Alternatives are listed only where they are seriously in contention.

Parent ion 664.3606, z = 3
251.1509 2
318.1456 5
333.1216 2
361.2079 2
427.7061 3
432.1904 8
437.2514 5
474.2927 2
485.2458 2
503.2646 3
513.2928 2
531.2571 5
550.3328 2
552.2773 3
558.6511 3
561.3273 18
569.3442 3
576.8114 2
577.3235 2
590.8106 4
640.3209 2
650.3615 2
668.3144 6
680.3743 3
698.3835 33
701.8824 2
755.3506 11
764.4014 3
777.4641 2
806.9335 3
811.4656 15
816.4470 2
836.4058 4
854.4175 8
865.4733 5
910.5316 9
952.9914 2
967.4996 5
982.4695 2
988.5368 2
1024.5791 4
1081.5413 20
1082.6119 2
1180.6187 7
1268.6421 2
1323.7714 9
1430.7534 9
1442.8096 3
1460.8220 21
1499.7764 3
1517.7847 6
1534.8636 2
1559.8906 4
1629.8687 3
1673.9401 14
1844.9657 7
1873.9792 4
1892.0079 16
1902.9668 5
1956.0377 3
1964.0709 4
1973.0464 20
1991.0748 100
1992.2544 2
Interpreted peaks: internal LH = 251.1509, b2 = 318.1456, internal W[+31.9898]N = 333.1216, y3 = 361.2079, b7^2 = 427.7061, b3 = 432.1904, internal HSVL = 437.2514, y4 = 474.2927, a4 = 503.2646, b4 = 531.2571, y15^3 = 558.6511, y5 = 561.3273, b10^2 = 590.8106, a5 = 640.3209, b5 = 668.3144, y6-18 = 680.3743, y6 = 698.3835, b6 = 755.3506, b14-18^2 = 806.9335, y7 = 811.4656, b7-18 = 836.4058, b7 = 854.4175, b15^2 = 865.4733, y8 = 910.5316, b8 = 967.4996, y9 = 1024.5791, b9 = 1081.5413, b10 = 1180.6187, y12 = 1323.7714, b12 = 1430.7534, y13-18 = 1442.8096, y13 = 1460.8220, b13-18 = 1499.7764, b13 = 1517.7847, y14 = 1559.8906, y15 = 1673.9401, b16 = 1844.9657, y16-18 = 1873.9792, y16 = 1892.0079, precursor = 1991.0748
Candidate: VW[+31.9898]NVHSVLNVLHSLVDK (0.90)
PTMs: dioxidation on W2
Precursor mass error: -1.8 ppm
Explained intensity: 84%
Bond coverage: 16 of 16
Protein: Eukaryotic translation initiation factor 3 subunit L (Eif3l, Q8QZY1)
Taxon: Mus musculus
Order not shown by the fragments: none

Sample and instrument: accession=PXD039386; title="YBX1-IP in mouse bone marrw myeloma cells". This sample is of Mus musculus origin. Cell lysis, YBX1 immunoprecipitation, SDS-PAGE, in-gel reduction (DTT), alkylation (iodoacetamide) and trypsin digestion, peptide extraction with acetonitrile/formic acid; LC-MS/MS on Q Exactive HF. Sample details: material: bone marrow myeloma cells; treatment: immunoprecipitation with anti-YBX1 antibody; extract: YBX1 immunoprecipitate, in-gel trypsin digest. enzyme=trypsin. Mass spectrometer: Q Exactive HF. Fragmentation method: CID.